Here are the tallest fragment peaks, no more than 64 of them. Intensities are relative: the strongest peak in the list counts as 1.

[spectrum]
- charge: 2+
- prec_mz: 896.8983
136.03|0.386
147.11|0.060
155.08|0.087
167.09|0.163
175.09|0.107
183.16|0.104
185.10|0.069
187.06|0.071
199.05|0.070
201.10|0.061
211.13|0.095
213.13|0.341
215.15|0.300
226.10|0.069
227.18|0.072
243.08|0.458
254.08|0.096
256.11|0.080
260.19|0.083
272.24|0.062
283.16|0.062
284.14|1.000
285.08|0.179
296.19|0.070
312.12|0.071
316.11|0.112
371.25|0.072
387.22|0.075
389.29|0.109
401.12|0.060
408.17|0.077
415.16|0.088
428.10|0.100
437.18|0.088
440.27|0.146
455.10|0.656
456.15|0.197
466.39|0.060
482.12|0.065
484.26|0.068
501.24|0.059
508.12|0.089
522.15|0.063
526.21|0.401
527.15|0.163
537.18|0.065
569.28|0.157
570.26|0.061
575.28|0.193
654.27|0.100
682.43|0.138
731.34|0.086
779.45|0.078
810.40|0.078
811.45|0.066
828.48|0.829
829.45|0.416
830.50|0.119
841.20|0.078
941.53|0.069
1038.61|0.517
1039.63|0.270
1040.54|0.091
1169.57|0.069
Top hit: [+42.0106]-S[+79.9663]MPDAMPLPGVGEELK
ID confidence: 99%
Mods: acetylation on the N-terminus and phosphorylation on S1
Monoisotopic mass: 1791.7824 Da
Cleavages seen: 9 of 15
Protein's organism: Mus musculus
Fragment annotation: 828.48 y(8) | 455.10 b(4)-H3PO4 | 1038.61 y(10) | 243.08 b(2)-H3PO4 | 829.45 y(8) M+1 | 526.21 b(5)-H3PO4 | 1039.63 y(10) M+1 | 456.15 b(4)-H3PO4 M+1 | 575.28 y(5) | 527.15 b(5)-H3PO4 M+1 | 389.29 y(3) | 415.16 y(8)(2+) | 731.34 y(7) | 260.19 y(2) | 810.40 y(8)-H2O | 371.25 y(3)-H2O | 1169.57 y(11) | 941.53 y(9) | 147.11 y(1) | 501.24 y(4)-NH3

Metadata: Species: Mus musculus. Instrument of acquisition: Orbitrap Fusion Lumos. Fragment tolerance: 0.5 m/z.